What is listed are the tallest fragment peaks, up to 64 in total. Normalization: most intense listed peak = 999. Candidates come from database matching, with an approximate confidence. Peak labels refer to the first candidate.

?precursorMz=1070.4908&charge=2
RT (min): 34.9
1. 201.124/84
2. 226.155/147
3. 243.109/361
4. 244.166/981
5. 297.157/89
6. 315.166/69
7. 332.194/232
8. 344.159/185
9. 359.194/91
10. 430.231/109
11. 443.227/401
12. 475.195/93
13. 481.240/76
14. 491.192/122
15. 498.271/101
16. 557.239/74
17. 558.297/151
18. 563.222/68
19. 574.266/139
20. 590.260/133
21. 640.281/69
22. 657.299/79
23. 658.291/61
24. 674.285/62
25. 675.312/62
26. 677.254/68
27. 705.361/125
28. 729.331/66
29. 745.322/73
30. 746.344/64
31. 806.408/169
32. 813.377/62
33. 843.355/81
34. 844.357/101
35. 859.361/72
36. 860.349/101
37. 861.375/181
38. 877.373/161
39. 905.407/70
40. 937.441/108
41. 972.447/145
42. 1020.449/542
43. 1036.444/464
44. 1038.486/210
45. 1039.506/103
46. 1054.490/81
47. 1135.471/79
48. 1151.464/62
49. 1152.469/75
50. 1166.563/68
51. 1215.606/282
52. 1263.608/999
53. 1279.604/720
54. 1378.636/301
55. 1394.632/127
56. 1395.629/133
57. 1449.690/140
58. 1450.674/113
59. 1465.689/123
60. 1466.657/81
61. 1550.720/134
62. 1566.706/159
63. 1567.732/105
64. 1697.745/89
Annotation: b2+ at 201.12, y2-H2O+ at 226.16, internal NQ at 243.11, y2+ at 244.17, b3-H2O+ at 297.16, b3+ at 315.17, internal TNQ at 344.16, y3+ at 359.19, y4+ at 430.23, b4+ at 443.23, internal TNQM at 475.20, b5-NH3+ at 557.24, y5+ at 558.30, b5+ at 574.27, b6-H2O+ at 657.30, b6-NH3+ at 658.29, b6+ at 675.31, y6+ at 705.36, b7-NH3+ at 729.33, b7+ at 746.34, y7+ at 806.41, b8-NH3+ at 844.36, b8+ at 861.38, precursor-CH4SO++ at 1038.49, y9+ at 1054.49, y12-CH4SO+ at 1215.61, y12+ at 1279.60, y13+ at 1394.63, y13+ M+1 at 1395.63, y15+ at 1566.71, y16+ at 1697.75
Assignment: VTNQMTADPGATM(+15.99)TFQADPK
Confidence: toss-up, 55%
Close rivals: VTNQM(+15.99)TADPGATMTFQADPK (toss-up, 40%)
From protein: Meiotic recombination protein DMC1/LIM15 homolog (DMC1, Q14565) | Organism: Homo sapiens

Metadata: The sample was sourced from Homo sapiens. Peptide fragmentation: HCD.